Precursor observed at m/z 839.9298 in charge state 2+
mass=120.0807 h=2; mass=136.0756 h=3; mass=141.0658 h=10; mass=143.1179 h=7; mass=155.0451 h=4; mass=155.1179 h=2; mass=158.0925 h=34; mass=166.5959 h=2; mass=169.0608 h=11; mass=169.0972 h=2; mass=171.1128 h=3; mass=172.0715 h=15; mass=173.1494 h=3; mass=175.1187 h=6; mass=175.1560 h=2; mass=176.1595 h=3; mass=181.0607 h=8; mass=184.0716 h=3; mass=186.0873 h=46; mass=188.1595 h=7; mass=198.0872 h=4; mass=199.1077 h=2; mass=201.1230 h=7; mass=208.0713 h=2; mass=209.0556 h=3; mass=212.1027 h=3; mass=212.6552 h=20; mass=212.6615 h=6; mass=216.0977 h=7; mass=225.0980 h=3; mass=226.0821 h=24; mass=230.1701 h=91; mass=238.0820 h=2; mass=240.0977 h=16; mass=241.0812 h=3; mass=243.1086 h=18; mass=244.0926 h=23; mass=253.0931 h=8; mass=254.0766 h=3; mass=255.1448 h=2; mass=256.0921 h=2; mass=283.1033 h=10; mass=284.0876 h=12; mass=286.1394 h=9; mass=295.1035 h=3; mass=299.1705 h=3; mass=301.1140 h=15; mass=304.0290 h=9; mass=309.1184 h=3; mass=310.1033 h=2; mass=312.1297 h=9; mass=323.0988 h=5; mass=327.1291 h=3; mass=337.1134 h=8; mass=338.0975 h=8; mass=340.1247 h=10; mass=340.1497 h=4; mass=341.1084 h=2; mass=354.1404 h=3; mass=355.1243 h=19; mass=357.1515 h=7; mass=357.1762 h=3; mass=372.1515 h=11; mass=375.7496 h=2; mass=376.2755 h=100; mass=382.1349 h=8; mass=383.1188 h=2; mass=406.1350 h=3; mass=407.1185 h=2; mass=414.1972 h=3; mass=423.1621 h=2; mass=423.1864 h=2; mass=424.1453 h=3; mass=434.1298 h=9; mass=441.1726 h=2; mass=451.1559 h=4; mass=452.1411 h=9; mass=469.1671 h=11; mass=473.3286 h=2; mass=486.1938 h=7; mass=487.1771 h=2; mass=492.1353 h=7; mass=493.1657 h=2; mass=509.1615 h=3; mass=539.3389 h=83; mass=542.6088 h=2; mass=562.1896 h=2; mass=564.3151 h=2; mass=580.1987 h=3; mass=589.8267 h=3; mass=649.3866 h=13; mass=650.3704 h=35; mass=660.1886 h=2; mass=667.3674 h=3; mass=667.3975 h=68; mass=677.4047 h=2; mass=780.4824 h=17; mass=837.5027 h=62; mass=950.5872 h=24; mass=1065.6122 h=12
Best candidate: NAGNEQDLGIQYK(+229.16)
How sure: 99%
Molecular formula: C69[13C]4H116N19[15N]O25
Intensity explained: 72%
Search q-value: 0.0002
Neutral mass: 1677.845 Da
Peaks accounted for:
* 136.0756 = imm. Y
* 143.1179 = internal LG-CO
* 158.0925 = a2
* 169.0608 = b2-NH3
* 171.1128 = internal LG
* 172.0715 = internal GN
* 186.0873 = b2
* 216.0977 = internal NE-CO
* 225.0980 = b3-H2O
* 226.0821 = b3-NH3
* 230.1701 = whole tag
* 243.1086 = b3
* 244.0926 = internal NE
* 283.1033 = internal GNE-H2O
* 286.1394 = internal DLG
* 299.1705 = internal GIQ
* 301.1140 = internal GNE
* 340.1247 = b4-NH3
* 354.1404 = internal NEQ-H2O
* 357.1515 = b4
* 357.1762 = internal QDL
* 372.1515 = internal NEQ
* 376.2755 = y1
* 414.1972 = internal QDLG
* 469.1671 = b5-NH3
* 486.1938 = b5
* 487.1771 = internal NEQD
* 539.3389 = y2
* 649.3866 = y3-H2O
* 650.3704 = y3-NH3
* 667.3975 = y3
* 780.4824 = y4
* 837.5027 = y5
* 950.5872 = y6
* 1065.6122 = y7

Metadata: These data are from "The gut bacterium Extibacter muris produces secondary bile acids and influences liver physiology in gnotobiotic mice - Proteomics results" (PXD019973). Biological source: Mus musculus. Sample conditions: material: liver. The digestion used trypsin. Instrument used: Q Exactive HF.